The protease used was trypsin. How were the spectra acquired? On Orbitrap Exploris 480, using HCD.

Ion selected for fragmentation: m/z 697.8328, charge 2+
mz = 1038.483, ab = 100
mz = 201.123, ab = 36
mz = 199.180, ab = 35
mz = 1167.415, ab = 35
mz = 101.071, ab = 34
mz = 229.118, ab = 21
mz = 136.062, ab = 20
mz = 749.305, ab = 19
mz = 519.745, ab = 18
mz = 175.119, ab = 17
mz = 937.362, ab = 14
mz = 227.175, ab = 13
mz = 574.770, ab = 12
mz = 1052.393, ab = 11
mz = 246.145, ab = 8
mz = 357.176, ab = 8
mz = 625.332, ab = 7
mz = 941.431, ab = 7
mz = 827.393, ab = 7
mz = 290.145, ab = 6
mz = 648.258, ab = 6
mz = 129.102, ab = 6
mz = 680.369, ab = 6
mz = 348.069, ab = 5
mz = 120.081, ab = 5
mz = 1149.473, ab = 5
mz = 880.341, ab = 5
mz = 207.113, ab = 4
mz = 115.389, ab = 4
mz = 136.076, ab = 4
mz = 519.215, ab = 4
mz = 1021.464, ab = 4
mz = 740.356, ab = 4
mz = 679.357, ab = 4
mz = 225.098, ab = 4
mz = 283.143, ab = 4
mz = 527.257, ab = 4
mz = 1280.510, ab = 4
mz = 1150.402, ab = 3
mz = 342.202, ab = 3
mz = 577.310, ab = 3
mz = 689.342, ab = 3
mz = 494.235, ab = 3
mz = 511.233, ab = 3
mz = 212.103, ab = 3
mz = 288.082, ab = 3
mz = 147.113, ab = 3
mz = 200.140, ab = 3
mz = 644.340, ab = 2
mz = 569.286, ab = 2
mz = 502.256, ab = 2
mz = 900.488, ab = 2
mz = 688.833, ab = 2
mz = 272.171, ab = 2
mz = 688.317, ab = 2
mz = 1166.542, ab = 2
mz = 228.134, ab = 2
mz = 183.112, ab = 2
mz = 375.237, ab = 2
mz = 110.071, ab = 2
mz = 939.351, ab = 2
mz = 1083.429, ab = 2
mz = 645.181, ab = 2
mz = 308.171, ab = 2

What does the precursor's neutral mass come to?
1393.651 Da, which is the difference m/z − 1.00728 multiplied by 2.

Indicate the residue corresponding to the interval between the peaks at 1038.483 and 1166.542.
The distance between the peaks is 128.059, which fits the residue mass of glutamine (Q), 128.059.

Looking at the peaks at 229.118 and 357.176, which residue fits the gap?
A residue mass of 128.059, that of glutamine (Q), matches the observed gap of 128.058.

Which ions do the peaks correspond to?
ion	m/z
immonium Q	101.071
immonium Y	136.076
y1	175.119
a2	201.123
internal-PN	212.103
b2	229.118
b3	357.176
y3	375.237
y9-17^2	511.233
y9^2	519.745
y10-18^2	574.770
y5	625.332
y6	740.356
y7	827.393
y8	941.431
y9-17	1021.464
y9	1038.483
y10	1166.542

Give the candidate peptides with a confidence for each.
DLQPNSDSYTVR (confidence 99%)
Probably co-isolated: LLDDGMTENDDR (2+, m/z 697.30): b2 227.175, y2 290.145, b3 342.202, y4 519.215, y5 648.258, y6 749.305, y7 880.341, y8 937.362, y9 1052.393, y10 1167.415, y11 1280.510